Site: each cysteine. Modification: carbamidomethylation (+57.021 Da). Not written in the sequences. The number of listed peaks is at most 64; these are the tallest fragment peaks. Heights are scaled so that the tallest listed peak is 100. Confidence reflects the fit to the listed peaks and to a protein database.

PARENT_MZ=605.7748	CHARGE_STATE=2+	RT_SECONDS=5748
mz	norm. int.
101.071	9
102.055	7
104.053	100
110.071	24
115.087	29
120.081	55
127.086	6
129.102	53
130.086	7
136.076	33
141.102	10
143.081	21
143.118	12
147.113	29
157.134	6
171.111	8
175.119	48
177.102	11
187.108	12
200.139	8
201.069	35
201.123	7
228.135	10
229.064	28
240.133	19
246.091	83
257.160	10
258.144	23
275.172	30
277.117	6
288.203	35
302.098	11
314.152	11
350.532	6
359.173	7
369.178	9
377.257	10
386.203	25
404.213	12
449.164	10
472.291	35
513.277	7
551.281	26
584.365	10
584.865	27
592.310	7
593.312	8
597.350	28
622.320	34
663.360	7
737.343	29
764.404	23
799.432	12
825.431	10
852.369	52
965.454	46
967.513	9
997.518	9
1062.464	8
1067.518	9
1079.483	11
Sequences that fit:
  MNLDDAFEQK: 0.99
Molecular formula: C51H79N13O19S | Monoisotopic mass: 1209.5336 Da | Mass error: +1.2 ppm | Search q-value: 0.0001 | Neutral mass: 1209.535 Da | Order not shown by the fragments: none
Assigned peaks: 104.053 imm. M; 246.091 b2; 120.081 imm. F; 129.102 y1-H2O; 852.369 y7; 965.454 y8; 622.320 y5; 275.172 y2; 147.113 y1; 737.343 y6; 229.064 b2-NH3; 551.281 y4; 386.203 y3-H2O; 258.144 y2-NH3; 404.213 y3; 1079.483 y9; 302.098 internal-DDA; 257.160 y2-H2O; 449.164 internal-DDAF; 228.135 internal-NL; 369.178 y6^2+; 101.071 imm. Q; 200.139 internal-NL-CO; 1062.464 y9-NH3; 102.055 imm. E; 130.086 y1-NH3; 359.173 b3; 277.117 internal-FE

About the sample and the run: The protease here was trypsin. Run on Q Exactive.